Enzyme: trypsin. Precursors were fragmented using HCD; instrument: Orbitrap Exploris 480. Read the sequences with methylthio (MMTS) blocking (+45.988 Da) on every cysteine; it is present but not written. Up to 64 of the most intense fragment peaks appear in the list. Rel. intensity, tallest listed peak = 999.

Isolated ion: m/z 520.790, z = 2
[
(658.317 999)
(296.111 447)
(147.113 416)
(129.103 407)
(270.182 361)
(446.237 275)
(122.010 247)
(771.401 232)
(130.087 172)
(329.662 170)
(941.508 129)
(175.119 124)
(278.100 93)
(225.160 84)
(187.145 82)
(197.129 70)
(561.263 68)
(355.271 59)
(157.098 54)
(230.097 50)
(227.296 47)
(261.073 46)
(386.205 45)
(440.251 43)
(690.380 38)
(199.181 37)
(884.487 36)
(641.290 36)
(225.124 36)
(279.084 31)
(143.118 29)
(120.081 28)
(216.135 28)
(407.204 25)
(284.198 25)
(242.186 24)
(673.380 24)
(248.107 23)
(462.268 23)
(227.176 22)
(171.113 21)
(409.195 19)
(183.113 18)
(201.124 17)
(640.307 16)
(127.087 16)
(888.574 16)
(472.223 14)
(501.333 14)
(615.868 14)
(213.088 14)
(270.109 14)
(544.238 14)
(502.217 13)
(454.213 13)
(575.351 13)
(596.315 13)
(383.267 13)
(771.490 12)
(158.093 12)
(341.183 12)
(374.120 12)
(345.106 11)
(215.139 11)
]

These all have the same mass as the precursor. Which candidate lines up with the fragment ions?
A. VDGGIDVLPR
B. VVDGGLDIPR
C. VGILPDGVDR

C fits best. Match counts for b and y ions: 2 for A, 2 for B and 12 for C.

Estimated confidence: high, 99%
Assignments:
mz,ion
129.103,a_2
143.118,int(GI-CO)
157.098,b_2
158.093,y_1-NH3
171.113,int(GI)
175.119,y_1
199.181,int(IL-CO)
213.088,int(PD)
227.176,int(IL)
242.186,a_3
270.109,int(PDG)
270.182,b_3
284.198,int(GIL)
329.662,y_6++
355.271,a_4
383.267,b_4
386.205,y_7++
446.237,y_4
544.238,y_5-NH3
561.263,y_5
640.307,y_6-H2O
641.290,y_6-NH3
658.317,y_6
771.401,y_7
884.487,y_8
941.508,y_9